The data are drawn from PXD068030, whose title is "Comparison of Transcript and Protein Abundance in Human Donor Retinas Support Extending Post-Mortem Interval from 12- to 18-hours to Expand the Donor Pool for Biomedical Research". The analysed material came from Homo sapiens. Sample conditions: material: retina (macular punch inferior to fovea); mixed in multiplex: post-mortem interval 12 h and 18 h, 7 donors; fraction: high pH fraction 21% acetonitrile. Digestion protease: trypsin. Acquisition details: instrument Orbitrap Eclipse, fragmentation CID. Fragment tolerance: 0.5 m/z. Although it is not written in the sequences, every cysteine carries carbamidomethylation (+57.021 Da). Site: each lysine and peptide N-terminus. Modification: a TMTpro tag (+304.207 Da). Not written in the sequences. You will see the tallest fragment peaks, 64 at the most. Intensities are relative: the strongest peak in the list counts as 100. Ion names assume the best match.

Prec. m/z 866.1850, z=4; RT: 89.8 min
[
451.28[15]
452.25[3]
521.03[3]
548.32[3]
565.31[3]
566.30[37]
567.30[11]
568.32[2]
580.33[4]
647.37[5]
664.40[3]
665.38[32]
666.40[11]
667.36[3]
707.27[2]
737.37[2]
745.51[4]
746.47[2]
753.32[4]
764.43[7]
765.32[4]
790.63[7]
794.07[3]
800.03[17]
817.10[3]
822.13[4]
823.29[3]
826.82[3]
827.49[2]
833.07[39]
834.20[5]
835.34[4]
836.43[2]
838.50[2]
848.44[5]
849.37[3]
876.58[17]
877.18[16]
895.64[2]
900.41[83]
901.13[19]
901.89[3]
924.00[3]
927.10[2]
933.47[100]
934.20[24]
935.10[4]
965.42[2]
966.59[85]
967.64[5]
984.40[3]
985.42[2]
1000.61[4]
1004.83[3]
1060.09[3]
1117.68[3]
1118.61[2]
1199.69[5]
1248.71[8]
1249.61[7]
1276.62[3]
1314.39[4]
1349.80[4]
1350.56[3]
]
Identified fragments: 451.28 is y1 | 566.30 is y2 | 665.38 is y3 | 764.43 is y4 | 966.59 is y6 | 984.40 is b5 | 1060.09 is b12^2 | 1248.71 is b15^2 | 548.32 is y2-H2O | 647.37 is y3-H2O | 664.40 is a3 | 452.25 is y1 13C | 567.30 is y2 13C | 666.40 is y3 13C | 765.32 is y4 13C | 967.64 is y6 13C | 985.42 is b5 13C
Proposed peptides:
1. EEEYEPEKM[Oxidation]EAEDYVMAVVDK (very strong, 98%)
Modified residues: oxidation on M9
Theoretical neutral mass: 3460.7087 Da
Precursor error: +0.6 ppm
Share of listed intensity explained: 35%
Cleavages seen: 7 of 20
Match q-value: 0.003
From protein: Microtubule-associated protein 1B (MAP1B, P46821)
Location: 1031-1051
Species: Homo sapiens
Neutral mass: 3460.711 Da